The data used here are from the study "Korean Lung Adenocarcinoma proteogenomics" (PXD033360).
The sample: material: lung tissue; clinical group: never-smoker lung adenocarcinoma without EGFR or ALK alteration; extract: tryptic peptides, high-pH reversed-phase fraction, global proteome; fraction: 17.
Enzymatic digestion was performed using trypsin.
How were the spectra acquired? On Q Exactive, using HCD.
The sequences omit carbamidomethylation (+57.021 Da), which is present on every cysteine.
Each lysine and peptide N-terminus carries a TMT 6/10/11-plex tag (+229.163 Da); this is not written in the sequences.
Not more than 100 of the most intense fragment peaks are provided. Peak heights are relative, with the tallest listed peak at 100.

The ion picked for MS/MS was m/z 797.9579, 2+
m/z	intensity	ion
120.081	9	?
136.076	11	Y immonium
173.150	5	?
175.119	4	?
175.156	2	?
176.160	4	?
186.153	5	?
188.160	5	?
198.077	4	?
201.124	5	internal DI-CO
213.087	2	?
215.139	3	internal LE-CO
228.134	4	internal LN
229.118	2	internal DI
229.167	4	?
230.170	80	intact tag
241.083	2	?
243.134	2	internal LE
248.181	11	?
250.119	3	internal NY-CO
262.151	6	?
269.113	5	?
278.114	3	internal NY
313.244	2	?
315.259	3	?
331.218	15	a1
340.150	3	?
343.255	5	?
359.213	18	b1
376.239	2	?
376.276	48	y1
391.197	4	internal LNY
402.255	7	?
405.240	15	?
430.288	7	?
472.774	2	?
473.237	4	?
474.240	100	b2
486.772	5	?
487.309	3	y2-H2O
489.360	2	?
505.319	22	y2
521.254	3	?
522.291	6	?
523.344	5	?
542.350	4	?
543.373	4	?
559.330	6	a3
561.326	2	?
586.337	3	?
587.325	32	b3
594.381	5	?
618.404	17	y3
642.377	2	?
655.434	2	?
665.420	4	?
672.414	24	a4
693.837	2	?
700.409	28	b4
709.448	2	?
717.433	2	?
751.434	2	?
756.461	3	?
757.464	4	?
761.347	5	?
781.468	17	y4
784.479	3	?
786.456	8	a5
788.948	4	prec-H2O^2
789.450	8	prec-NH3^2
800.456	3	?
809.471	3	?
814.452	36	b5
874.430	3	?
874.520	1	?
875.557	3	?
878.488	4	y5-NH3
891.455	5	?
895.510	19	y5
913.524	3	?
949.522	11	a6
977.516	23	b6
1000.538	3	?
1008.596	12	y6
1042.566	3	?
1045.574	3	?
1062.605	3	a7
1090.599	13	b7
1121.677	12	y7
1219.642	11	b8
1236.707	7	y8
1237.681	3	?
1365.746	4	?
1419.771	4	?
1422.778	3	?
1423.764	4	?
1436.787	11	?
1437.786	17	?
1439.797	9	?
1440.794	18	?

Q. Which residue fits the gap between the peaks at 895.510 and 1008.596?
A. The interval measures 113.086 and matches leucine or isoleucine (L/I), residue mass 113.084.

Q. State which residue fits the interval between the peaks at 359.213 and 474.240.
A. The gap is 115.027, which matches aspartate (D), residue mass 115.027.

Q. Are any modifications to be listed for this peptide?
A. No reportable modification.

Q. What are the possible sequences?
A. EDILNYLEK - 99%

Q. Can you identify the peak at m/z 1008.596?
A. It is y6 at m/z 1008.596: the last 6 residues (LNYLEK), charge 1+.

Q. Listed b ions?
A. b1, b2, b3, b4, b5, b6, b7 and b8.

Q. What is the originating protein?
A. Lipoamide acyltransferase component of branched-chain alpha-keto acid dehydrogenase complex, mitochondrial (DBT, P11182), residues 203 to 211.